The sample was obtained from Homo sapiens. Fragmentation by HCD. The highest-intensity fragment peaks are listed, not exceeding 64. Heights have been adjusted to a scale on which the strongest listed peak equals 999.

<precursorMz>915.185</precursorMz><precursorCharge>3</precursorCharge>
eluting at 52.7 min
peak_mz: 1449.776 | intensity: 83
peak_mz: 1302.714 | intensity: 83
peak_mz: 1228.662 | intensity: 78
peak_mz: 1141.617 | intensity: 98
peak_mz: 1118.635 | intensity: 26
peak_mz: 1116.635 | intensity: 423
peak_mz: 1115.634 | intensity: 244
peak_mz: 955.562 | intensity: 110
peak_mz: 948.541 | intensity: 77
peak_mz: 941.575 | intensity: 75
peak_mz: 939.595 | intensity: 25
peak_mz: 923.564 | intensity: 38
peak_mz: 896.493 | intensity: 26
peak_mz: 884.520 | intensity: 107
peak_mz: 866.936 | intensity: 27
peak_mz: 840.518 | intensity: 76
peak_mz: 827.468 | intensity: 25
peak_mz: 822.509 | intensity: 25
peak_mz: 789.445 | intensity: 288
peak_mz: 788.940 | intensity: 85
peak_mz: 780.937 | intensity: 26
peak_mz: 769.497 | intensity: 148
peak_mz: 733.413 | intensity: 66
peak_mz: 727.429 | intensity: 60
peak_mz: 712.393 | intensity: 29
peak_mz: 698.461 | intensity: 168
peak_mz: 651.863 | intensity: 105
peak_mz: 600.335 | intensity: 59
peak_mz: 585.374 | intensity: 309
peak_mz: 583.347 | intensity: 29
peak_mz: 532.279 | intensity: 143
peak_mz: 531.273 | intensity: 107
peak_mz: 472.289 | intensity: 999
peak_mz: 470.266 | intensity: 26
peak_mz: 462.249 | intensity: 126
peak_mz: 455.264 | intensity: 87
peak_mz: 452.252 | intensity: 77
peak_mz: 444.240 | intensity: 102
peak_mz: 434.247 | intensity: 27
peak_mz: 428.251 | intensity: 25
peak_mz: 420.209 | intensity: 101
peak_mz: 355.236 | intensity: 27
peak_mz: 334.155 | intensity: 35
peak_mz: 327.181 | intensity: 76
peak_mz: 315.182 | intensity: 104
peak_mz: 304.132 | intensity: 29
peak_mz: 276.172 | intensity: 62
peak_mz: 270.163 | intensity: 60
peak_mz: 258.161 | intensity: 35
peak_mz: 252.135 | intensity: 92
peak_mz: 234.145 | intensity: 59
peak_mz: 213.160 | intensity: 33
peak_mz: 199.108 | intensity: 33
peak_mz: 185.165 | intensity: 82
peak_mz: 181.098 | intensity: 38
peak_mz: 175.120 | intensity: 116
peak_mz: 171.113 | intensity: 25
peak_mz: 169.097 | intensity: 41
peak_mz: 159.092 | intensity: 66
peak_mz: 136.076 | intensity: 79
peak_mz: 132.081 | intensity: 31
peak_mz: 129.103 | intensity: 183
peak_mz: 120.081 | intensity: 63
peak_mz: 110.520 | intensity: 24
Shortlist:
1) RVKTRTVVLTPTYSGEADALLPSLR - 90%
Backbone bonds with an ion: 9 of 24
Protein match: Alsin (ALS2, Q96Q42)
Location: 501-525
Measured neutral mass: 2742.533 Da
Order taken from the database: R1-Y13, G15-E16, P22-L24
Assignments: [(136.076, "Y immonium"), (175.120, "y1"), (434.247, "y8-NH3 2+"), (455.264, "y4-NH3"), (472.289, "y4"), (585.374, "y5"), (698.461, "y6"), (769.497, "y7"), (884.520, "y8"), (955.562, "y9"), (1141.617, "y11"), (1228.662, "y12")]